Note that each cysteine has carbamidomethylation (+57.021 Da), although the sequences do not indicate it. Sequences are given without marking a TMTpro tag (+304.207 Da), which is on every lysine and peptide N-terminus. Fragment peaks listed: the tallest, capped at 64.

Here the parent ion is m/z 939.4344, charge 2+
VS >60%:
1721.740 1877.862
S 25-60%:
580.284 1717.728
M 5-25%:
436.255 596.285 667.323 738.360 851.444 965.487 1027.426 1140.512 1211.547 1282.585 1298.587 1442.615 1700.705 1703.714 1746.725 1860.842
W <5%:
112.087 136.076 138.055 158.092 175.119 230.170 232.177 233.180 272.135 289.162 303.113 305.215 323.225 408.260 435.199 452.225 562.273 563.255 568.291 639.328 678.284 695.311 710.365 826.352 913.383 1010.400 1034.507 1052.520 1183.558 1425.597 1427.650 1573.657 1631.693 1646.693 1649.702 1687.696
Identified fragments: 112.09 [immonium R-NH3], 136.08 [immonium Y], 158.09 [y1-NH3], 175.12 [y1], 272.14 [y3-NH3], 289.16 [y3], 303.11 [int CAA], 305.22 [tag ion], 408.26 [a1], 435.20 [y4-NH3], 436.26 [b1], 452.23 [y4], 563.26 [y5-NH3], 568.29 [a2], 580.28 [y5], 596.29 [b2], 639.33 [a3], 667.32 [b3], 678.28 [y6-NH3], 695.31 [y6], 710.37 [a4], 738.36 [b4], 826.35 [y7], 851.44 [b5], 913.38 [y8], 965.49 [b6], 1010.40 [y9-NH3], 1027.43 [y9], 1034.51 [b7-H2O], 1052.52 [b7], 1140.51 [y10], 1183.56 [b8], 1211.55 [y11], 1282.59 [y12], 1298.59 [b9], 1425.60 [y13-NH3], 1442.62 [y13], 1877.86 [p]
Top hit: MCAALNSMDQYGGR
Estimated confidence: 0.99
Next best: -
Modifications: only the fixed ones
Intensity explained: 59%
Backbone bonds with an ion: 12 of 13
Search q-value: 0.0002
From protein: Protein bassoon (Bsn, O88778)
Residues: 2094-2107
Species: Rattus norvegicus
Order taken from the database: none

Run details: In terms of species, the sample is from Rattus norvegicus. Conditions of this sample: material: hippocampus; time: aged (70 weeks old at start); tmt mix: ethanol gavage and water gavage rats; fraction: 4. Digested with trypsin. Mass spectrometer: Q Exactive HF.